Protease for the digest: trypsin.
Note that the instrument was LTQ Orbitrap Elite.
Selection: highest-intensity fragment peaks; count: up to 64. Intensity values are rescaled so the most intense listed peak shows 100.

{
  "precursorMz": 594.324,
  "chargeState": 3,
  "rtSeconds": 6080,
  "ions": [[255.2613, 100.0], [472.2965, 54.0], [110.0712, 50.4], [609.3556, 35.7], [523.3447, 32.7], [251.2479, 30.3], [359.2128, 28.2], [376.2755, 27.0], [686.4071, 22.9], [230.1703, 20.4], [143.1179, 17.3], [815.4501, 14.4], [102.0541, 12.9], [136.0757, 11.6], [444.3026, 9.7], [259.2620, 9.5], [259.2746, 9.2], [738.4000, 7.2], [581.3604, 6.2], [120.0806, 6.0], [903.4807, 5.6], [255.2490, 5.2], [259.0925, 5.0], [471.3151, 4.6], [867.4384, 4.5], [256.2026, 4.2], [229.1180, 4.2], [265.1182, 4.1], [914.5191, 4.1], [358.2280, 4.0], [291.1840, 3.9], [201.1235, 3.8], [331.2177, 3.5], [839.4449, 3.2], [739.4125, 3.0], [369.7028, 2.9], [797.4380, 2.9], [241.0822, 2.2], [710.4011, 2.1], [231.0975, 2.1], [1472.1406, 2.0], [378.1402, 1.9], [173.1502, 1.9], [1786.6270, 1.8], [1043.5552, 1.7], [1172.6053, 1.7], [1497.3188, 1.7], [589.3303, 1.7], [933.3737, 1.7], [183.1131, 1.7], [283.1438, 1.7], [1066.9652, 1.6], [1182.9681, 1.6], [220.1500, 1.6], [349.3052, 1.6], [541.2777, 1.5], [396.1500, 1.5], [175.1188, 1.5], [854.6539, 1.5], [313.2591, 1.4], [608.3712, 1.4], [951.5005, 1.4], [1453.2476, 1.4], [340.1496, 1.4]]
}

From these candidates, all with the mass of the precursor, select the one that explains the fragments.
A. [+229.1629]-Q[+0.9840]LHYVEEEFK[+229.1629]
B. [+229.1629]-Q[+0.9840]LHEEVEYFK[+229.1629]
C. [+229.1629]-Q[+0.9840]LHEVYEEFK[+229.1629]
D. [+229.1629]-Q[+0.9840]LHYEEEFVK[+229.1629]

Select B ([+229.1629]-Q[+0.9840]LHEEVEYFK[+229.1629]).

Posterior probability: 95%
Identified fragments: 102.0541 -> Imm-E, 110.0712 -> Imm-H, 120.0806 -> Imm-F, 136.0757 -> Imm-Y, 201.1235 -> EV-CO internal, 229.1180 -> EV internal, 230.1703 -> whole tag, 231.0975 -> EE-CO internal, 241.0822 -> EE-H2O internal, 259.0925 -> EE internal, 331.2177 -> a1, 359.2128 -> b1, 369.7028 -> b4²⁺, 376.2755 -> y1, 378.1402 -> HEE-H2O internal, 396.1500 -> HEE internal, 444.3026 -> a2, 472.2965 -> b2, 523.3447 -> y2, 581.3604 -> a3, 609.3556 -> b3, 686.4071 -> y3, 710.4011 -> a4, 738.4000 -> b4, 797.4380 -> y4-H2O, 815.4501 -> y4, 839.4449 -> a5, 867.4384 -> b5, 914.5191 -> y5, 1043.5552 -> y6, 1172.6053 -> y7